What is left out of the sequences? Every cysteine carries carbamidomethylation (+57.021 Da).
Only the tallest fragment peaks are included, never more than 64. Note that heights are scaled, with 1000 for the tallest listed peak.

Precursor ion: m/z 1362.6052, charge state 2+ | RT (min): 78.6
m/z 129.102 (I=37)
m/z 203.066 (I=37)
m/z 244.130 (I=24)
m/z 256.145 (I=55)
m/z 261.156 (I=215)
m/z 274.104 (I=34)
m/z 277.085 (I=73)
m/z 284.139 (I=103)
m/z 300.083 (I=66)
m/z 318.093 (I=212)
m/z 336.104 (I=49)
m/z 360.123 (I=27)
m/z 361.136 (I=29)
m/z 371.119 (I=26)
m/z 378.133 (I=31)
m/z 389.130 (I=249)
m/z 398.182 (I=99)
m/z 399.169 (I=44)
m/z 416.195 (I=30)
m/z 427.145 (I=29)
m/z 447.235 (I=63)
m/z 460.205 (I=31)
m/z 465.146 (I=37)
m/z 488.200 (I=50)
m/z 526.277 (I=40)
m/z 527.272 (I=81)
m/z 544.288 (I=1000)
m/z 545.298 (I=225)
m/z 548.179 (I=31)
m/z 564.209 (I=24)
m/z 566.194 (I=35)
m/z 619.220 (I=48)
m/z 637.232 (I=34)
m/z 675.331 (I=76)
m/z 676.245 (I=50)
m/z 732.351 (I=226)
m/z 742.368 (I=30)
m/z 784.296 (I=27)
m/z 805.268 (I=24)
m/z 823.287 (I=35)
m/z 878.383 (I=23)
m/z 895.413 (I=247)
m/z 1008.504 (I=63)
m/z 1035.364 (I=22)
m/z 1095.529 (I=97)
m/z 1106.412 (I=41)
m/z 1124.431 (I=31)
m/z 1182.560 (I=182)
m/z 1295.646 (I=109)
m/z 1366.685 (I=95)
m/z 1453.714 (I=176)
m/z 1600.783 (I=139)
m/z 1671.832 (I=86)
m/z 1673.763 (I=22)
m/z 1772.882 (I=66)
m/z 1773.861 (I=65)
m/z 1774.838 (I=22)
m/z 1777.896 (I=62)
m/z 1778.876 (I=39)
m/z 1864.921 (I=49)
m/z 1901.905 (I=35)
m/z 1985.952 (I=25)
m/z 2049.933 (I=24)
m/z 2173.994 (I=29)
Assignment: DSDAVGMM(ox)ETAFSALSSIYGMPWNK
Reliability: 50%
Lower-ranked matches: DSDAVGM(ox)METAFSALSSIYGMPWNK (confidence 45%)
The peaks do not settle the modification site.
Precursor neutral mass: 2723.196 Da
Fragment ions for the leading candidate: y2 (261.156), y3 (447.235), y4 (544.288), y5 (675.331), y6 (732.351), y7 (895.413), y8 (1008.504), y9 (1095.529), y10 (1182.560), y11 (1295.646), y12 (1366.685), y13 (1453.714), y14 (1600.783), y15 (1671.832), y16 (1772.882), y17 (1901.905), b2 (203.066), b3 (318.093), b4 (389.130), b5 (488.200), b11 (1124.431), y1-H2O (129.102), y2-NH3 (244.130), y4-H2O (526.277), y7-NH3 (878.383), b3-H2O (300.083), b4-H2O (371.119), b11-H2O (1106.412), a4 (361.136), a5 (460.205), int(PW-CO) (256.145), int(SDA) (274.104), int(M(ox)E) (277.085), int(PW) (284.139), int(GMM(ox)) (336.104), int(M(ox)ET-H2O) (360.123), int(M(ox)ET) (378.133), int(PWN) (398.182), int(GMM(ox)E) (465.146)

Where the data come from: The sample was digested using trypsin. Mass spectrometer: Orbitrap Exploris 480. Fragmentation method: HCD.